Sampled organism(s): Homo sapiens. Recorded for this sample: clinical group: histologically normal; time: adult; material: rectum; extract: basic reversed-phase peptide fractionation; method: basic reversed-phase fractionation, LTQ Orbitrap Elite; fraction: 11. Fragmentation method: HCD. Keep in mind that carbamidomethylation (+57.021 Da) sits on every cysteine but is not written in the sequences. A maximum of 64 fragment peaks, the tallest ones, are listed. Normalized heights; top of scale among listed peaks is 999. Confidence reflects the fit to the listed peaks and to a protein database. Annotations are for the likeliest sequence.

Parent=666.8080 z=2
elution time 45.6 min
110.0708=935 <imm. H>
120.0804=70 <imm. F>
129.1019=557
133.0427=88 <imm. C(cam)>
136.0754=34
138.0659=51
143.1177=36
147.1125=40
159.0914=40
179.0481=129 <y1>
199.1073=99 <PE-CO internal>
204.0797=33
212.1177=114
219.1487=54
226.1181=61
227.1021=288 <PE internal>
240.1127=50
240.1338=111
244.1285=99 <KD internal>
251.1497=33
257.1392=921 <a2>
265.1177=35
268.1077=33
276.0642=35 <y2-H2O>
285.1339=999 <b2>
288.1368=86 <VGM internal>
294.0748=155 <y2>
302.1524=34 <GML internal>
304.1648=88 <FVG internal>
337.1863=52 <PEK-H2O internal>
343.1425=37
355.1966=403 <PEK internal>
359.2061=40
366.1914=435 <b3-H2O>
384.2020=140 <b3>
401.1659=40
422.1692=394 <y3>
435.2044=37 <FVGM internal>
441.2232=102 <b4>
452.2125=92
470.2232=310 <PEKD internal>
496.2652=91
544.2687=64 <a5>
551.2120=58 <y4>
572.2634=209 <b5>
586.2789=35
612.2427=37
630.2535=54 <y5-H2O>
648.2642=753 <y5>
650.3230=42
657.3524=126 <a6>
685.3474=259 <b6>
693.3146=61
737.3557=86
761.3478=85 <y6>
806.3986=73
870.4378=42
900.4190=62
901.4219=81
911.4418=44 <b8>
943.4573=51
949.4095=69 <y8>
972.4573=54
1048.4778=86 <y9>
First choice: HFVGMLPEKDC
Certainty: 0.99
Modified residues: only the fixed ones
Formula: C58H89N15O17S2
Theoretical neutral mass: 1331.6002 Da
Precursor mass error: +0.9 ppm
Matched intensity: 78%
Bond coverage: 9 of 10
From protein: Destrin (DSTN, P60981)
Residues: 70-80
Protein's organism: Homo sapiens
Neutral mass: 1331.601 Da
Residues whose order the peaks leave open: H1-F2